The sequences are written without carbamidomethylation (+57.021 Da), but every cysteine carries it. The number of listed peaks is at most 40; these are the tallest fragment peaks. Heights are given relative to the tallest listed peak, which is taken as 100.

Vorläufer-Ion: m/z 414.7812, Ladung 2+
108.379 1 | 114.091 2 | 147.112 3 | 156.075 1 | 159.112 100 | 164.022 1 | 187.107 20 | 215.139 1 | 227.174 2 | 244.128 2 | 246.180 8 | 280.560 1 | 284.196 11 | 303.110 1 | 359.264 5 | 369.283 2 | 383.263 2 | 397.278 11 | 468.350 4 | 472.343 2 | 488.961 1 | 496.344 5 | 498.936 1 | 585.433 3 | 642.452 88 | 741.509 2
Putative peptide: SVGLLLVK (prob. 99%)
Monoisotopic mass: 827.5480 Da
Error: -0.2 ppm
Share of listed intensity explained: 91%
Bonds covered: 6 of 7
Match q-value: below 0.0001
From protein: Pancreatic adenocarcinoma up-regulated factor (ZG16B, Q96DA0)
Protein positions: 44-51
Protein's organism: Homo sapiens
Observed mass: 827.548 Da
Matched peaks: 147.112 (y1) | 159.112 (a2) | 187.107 (b2) | 227.174 (int LL) | 244.128 (b3) | 246.180 (y2) | 284.196 (int GLL) | 359.264 (y3) | 383.263 (int VGLL) | 397.278 (int GLLL) | 472.343 (y4) | 585.433 (y5) | 642.452 (y6)

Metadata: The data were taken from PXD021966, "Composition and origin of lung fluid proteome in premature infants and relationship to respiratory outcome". The sample was prepared from Homo sapiens. Recorded for this sample: material: tracheal aspirate; clinical group: intubated premature infant with lung injury. Cleaved with trypsin. Mass spectrometer Q Exactive, fragmentation HCD.